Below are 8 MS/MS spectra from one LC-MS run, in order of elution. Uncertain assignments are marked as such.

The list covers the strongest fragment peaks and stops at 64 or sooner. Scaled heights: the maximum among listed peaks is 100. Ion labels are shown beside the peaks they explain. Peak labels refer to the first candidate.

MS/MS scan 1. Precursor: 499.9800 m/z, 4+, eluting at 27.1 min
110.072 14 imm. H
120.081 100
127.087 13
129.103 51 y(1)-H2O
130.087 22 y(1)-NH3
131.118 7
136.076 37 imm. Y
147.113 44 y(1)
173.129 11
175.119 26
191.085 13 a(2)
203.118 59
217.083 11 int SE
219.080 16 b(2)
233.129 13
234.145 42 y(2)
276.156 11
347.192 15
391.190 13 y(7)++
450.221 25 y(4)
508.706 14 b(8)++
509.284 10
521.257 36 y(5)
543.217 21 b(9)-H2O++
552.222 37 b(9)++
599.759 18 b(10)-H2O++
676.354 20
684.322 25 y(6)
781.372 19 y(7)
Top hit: M[Oxidation]ATQHRDC[Carbamidomethyl]SLPYASESK [99%]
Mods: oxidation on M1 and carbamidomethylation on C8
Calculated monoisotopic mass: 1995.8779 Da
Cleavages seen: 9 of 16

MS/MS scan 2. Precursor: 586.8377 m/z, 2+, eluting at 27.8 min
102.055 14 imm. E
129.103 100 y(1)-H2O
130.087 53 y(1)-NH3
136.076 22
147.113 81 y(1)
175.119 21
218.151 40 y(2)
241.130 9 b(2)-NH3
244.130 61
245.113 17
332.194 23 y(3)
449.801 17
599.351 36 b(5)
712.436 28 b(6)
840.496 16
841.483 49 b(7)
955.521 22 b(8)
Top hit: TREVLIENAK [98%]
Mods: none
Calculated monoisotopic mass: 1171.6561 Da
Cleavages seen: 5 of 9

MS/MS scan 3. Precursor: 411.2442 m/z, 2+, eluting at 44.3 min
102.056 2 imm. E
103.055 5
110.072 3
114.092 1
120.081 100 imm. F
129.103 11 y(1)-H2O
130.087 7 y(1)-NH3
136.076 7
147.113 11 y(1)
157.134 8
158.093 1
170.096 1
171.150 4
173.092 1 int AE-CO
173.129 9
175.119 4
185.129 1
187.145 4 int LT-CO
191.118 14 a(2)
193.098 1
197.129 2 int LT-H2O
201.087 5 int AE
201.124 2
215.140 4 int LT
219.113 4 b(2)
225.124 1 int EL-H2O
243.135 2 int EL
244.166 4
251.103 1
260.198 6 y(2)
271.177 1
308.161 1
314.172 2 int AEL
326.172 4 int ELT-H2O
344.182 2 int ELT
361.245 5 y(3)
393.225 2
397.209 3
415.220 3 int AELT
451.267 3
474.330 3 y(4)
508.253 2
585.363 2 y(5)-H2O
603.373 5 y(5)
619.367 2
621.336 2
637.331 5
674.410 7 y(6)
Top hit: FAELTLK [99%]
Mods: none
Calculated monoisotopic mass: 820.4695 Da
Cleavages seen: 6 of 6

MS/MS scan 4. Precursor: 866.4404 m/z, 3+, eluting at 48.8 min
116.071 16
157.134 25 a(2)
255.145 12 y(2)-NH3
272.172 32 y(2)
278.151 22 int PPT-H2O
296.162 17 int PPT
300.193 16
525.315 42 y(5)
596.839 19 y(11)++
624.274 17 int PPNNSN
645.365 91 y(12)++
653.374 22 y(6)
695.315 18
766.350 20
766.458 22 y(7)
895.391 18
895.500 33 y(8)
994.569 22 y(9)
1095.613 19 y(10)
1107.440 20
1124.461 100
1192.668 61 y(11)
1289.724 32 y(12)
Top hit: AIPPNNSNAAENDPPTVELQGPVPR [90%]
Mods: none
Calculated monoisotopic mass: 2596.2881 Da
Cleavages seen: 9 of 24

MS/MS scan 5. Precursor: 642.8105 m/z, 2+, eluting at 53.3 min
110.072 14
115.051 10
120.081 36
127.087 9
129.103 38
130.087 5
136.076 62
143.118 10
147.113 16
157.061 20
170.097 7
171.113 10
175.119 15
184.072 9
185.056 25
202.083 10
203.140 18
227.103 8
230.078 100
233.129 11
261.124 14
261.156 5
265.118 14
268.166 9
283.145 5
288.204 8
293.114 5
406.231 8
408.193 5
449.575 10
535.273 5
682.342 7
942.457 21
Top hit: none found

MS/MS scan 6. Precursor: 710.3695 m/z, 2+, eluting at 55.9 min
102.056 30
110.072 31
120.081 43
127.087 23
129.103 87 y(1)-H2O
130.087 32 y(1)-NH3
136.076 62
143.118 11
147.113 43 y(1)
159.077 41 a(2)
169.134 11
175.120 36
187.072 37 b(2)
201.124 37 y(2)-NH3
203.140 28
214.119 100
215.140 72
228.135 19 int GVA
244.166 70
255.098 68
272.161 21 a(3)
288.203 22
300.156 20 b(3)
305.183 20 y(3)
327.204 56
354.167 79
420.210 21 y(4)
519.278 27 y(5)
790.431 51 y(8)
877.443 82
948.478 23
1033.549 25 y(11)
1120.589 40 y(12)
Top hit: DAISSGVATVVDSAK [90%]
Mods: none
Calculated monoisotopic mass: 1418.7253 Da
Cleavages seen: 8 of 14

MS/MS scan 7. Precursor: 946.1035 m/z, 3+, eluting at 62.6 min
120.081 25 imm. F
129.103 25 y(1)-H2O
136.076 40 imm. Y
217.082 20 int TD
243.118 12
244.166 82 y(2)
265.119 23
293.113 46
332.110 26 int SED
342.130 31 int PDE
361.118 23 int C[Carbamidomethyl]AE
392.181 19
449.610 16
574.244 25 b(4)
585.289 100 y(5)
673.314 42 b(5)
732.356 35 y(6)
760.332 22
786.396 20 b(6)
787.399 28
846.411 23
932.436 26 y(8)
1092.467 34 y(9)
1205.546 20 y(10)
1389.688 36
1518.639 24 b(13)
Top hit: LC[Carbamidomethyl]YHVLGTDQSEDILC[Carbamidomethyl]AEFPDEPK [90%]
Mods: carbamidomethylation on C2 and carbamidomethylation on C16
Calculated monoisotopic mass: 2835.2731 Da
Cleavages seen: 10 of 23

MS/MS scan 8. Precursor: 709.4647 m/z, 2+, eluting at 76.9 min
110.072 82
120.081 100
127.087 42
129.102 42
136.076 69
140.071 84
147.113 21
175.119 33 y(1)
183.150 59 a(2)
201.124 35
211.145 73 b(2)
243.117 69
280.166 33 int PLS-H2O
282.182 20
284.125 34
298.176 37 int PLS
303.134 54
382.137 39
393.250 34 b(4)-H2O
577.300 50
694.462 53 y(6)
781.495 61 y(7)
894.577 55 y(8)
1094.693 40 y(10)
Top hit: LPLSILSPVPLLR [98%]
Mods: none
Calculated monoisotopic mass: 1416.9068 Da
Cleavages seen: 6 of 12

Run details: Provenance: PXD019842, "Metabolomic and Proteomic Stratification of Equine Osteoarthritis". Organism: Equus caballus. Conditions of this sample: material: synovial fluid; extract: ProteoMiner depleted. The peptides come from proteins digested with trypsin. Recorded on Q Exactive.